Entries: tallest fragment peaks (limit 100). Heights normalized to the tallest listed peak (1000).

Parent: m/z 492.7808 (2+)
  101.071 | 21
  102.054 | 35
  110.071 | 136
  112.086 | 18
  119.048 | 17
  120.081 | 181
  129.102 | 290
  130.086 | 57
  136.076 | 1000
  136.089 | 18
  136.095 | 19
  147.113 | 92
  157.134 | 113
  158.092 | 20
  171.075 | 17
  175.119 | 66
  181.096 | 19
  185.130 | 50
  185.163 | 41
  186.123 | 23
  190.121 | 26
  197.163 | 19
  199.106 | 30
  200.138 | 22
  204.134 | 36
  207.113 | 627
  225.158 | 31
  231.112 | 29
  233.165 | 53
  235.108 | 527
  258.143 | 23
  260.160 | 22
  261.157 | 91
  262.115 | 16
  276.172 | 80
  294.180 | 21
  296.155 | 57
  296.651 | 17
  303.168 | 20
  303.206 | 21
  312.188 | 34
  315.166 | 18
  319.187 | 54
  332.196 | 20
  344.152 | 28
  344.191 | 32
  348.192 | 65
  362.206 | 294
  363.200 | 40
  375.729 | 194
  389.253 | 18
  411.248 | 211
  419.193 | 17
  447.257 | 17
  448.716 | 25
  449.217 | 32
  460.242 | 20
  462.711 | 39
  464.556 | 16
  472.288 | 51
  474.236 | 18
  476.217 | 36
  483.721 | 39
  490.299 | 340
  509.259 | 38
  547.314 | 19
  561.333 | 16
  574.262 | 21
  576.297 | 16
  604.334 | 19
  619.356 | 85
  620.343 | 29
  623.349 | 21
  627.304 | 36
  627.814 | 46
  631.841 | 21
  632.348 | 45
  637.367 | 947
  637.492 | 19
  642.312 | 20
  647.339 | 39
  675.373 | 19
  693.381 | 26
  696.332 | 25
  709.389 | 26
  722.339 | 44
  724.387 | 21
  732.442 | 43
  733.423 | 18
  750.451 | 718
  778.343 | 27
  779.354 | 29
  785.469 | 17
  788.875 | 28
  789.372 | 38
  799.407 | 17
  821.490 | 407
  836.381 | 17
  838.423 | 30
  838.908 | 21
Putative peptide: YAIFKTGGK
Certainty: firm
Chemical formula: C47H73N11O12
Explained intensity: 77%
Bonds covered: 8 of 8
Protein: Large ribosomal subunit protein bL21 (rplU, B2UNV2)
Protein's organism: Akkermansia muciniphila
Cleavage: one end was not made by the enzyme
Residues the ladder does not order: none
Marked peaks:
y1+	147.113
y2+	204.134
y3+	261.157
y4+	362.206
y5+	490.299
y6+	637.367
y6++	319.187
y7+	750.451
y7++	375.729
y8+	821.490
y8++	411.248
b2+	235.108
b3+	348.192
y1-H2O+	129.102
y1-NH3+	130.086
y2-H2O+	186.123
y4-H2O+	344.191
y5-H2O+	472.288
y6-H2O+	619.356
y6-NH3+	620.343
y7-H2O+	732.442
y7-NH3+	733.423
a2+	207.113
int. AI-CO	157.134
int. AI	185.130
int. FK	276.172
int. AIF	332.196
int. IFK	389.253
imm F	120.081
imm Y	136.076

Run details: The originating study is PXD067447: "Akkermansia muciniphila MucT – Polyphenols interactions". In terms of species, the sample is from Akkermansia muciniphila ATCC BAA-835. Sample details: strain: MucT (ATCC BAA-835); material: cells; medium: basal medium; treatment: vehicle control; time: 21 h. Digested with trypsin. MS instrument: Orbitrap Exploris 480 | fragmentation: HCD.